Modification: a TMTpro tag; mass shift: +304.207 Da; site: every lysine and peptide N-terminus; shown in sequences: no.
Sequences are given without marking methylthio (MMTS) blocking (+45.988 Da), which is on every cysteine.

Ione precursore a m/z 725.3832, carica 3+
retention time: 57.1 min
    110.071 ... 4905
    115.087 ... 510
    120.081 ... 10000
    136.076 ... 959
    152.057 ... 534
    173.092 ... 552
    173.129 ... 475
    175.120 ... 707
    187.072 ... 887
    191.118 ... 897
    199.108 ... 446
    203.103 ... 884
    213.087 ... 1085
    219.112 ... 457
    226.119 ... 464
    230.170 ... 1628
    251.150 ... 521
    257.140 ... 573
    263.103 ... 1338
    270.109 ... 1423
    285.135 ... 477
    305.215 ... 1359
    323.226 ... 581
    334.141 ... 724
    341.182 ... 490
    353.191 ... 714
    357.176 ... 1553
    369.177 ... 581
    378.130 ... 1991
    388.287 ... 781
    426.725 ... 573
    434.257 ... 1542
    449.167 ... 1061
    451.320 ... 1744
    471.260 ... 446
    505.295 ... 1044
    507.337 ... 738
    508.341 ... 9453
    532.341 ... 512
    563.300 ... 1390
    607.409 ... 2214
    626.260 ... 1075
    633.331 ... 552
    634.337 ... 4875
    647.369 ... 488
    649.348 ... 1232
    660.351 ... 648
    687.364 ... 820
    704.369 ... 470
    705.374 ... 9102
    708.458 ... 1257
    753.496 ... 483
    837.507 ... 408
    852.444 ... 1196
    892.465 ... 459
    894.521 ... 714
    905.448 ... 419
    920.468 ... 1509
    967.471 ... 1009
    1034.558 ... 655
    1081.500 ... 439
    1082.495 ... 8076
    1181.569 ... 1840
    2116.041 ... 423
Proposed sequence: EAEAFDDVVGETVGK
Chance of being right: 99%
Alternative assignments: none close
Modified residues: only the fixed ones
Formula: C83[13C]14H154N18[15N]4O33
Theoretical neutral mass: 2173.1400 Da
Precursor mass error: -5.6 ppm
Backbone bonds with an ion: 14 of 14
Neutral mass: 2173.128 Da
Specificity: one end was not made by the enzyme
Residues the ladder does not order: none
Fragment ions:
120.08,imm F
187.07,int GE
191.12,int AF-CO
219.11,int AF
263.10,int FD
305.22,intact tag
334.14,int AFD
378.13,int FDD
434.26,b1+
449.17,int AFDD
451.32,y1+
505.30,b2+
508.34,y2+
607.41,y3+
634.34,b3+
687.36,b4-H2O+
705.37,b4+
708.46,y4+
837.51,y5+
852.44,b5+
894.52,y6+
967.47,b6+
1082.50,b7+
1181.57,b8+

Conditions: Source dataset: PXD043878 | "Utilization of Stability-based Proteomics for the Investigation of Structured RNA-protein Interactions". Taxonomy: Homo sapiens. Sample details: strain: LNCaP; material: nuclear lysate. Proteins were cut into peptides with trypsin. The instrument was Orbitrap Exploris 480, and the fragmentation method was HCD.